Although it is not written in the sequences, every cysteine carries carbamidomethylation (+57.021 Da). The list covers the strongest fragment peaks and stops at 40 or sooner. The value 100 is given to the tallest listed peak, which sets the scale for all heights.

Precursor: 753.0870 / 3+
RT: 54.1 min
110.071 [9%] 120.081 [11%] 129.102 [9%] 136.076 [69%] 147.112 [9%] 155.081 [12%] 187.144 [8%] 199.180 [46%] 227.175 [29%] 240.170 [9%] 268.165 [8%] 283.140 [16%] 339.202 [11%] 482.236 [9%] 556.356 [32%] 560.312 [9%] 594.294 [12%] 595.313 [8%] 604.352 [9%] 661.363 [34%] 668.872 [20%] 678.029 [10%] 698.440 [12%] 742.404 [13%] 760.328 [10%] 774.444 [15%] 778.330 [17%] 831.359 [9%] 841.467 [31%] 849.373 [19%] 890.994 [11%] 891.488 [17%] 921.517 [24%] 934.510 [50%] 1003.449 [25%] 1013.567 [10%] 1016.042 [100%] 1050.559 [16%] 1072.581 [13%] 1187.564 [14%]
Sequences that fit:
- LLYSVQRPLHEFITAVQSR | 99%
Mods: none
Calculated mass: 2256.2379 Da
Precursor mass error: +0.6 ppm
Share of listed intensity explained: 60%
Protein: Condensin-2 complex subunit G2 (NCAPG2, Q86XI2)
Protein positions: 979-997
Organism: Homo sapiens
Neutral mass: 2256.239 Da
Order taken from the database: Y3-S4, Q6-H10, A15-R19
Marked peaks:
110.071 [9%][H immonium] 120.081 [11%][F immonium] 129.102 [9%][?] 136.076 [69%][Y immonium] 147.112 [9%][?] 155.081 [12%][?] 187.144 [8%][?] 199.180 [46%][a2] 227.175 [29%][b2] 240.170 [9%][?] 268.165 [8%][?] 283.140 [16%][?] 339.202 [11%][?] 482.236 [9%][?] 556.356 [32%][?] 560.312 [9%][y5] 594.294 [12%][?] 595.313 [8%][?] 604.352 [9%][b10++] 661.363 [34%][y6] 668.872 [20%][b11++] 678.029 [10%][?] 698.440 [12%][?] 742.404 [13%][b12++] 760.328 [10%][?] 774.444 [15%][y7] 778.330 [17%][?] 831.359 [9%][?] 841.467 [31%][y14++] 849.373 [19%][?] 890.994 [11%][y15++] 891.488 [17%][y15++ M+1] 921.517 [24%][y8] 934.510 [50%][?] 1003.449 [25%][?] 1013.567 [10%][?] 1016.042 [100%][y17++] 1050.559 [16%][y9] 1072.581 [13%][y18++] 1187.564 [14%][?]

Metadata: This one is from Homo sapiens. Protease used: trypsin. Tandem mass spectra were obtained by HCD.